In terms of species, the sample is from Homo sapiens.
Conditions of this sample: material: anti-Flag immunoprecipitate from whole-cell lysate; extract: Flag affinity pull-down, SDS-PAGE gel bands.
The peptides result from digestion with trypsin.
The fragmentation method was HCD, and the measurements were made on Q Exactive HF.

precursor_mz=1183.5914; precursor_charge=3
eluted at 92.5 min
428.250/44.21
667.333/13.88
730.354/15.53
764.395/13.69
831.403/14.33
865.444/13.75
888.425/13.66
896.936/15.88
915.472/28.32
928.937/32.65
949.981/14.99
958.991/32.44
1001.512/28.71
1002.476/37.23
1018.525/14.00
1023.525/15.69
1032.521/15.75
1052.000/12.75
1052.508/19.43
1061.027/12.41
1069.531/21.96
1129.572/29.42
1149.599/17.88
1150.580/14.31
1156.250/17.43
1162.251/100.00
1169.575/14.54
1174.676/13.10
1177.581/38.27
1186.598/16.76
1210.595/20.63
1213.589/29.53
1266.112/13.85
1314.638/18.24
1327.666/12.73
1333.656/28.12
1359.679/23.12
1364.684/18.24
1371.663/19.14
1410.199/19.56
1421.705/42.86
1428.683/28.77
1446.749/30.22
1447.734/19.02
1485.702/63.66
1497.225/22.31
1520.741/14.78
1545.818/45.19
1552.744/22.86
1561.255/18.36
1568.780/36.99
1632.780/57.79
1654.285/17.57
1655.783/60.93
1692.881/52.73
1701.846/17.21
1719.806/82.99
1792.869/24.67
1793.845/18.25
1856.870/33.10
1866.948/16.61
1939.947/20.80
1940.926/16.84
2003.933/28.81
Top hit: KLADQC(pam)TGLQGFLVFHSFGGGTGSGFTSLLM(ox)ER [strong]
Formula: C157H242N42O48S2; Monoisotopic mass: 3547.7228 Da; Explained intensity: 87%; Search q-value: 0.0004
Peak labels: b4 (428.25) | b12++ (667.33) | b6 (730.35) | y6 (764.40) | b7 (831.40) | y7 (865.44) | b8 (888.43) | y18-CH4SO++ (896.94) | b16++ (915.47) | y18++ (928.94) | b17-H2O++ (949.98) | b17++ (958.99) | b9 (1001.51) | y19++ (1002.48) | b18-H2O++ (1023.53) | b18++ (1032.52) | y20++ (1052.00) | y9-NH3 (1052.51) | b19++ (1061.03) | y9 (1069.53) | b10 (1129.57) | y11-CH4SO (1149.60) | prec-CH4SO+++ (1162.25) | b11-NH3 (1169.58) | prec-H2O+++ (1177.58) | b11 (1186.60) | y23++ (1210.60) | y11 (1213.59) | y24-NH3++ (1266.11) | y12 (1314.64) | b12 (1333.66) | y26++ (1359.68) | y14-CH4SO (1364.68) | y13 (1371.66) | y27++ (1410.20) | y15-CH4SO (1421.71) | y14 (1428.68) | b13 (1446.75) | y15 (1485.70) | y28++ (1497.23) | b14 (1545.82) | y29-NH3++ (1552.74) | y29++ (1561.26) | y16-CH4SO (1568.78) | y16 (1632.78) | y31++ (1654.29) | b15 (1692.88) | y32-H2O++ (1701.85) | y17 (1719.81) | y18-CH4SO (1792.87) | y18 (1856.87) | y19-CH4SO (1939.95) | y19 (2003.93)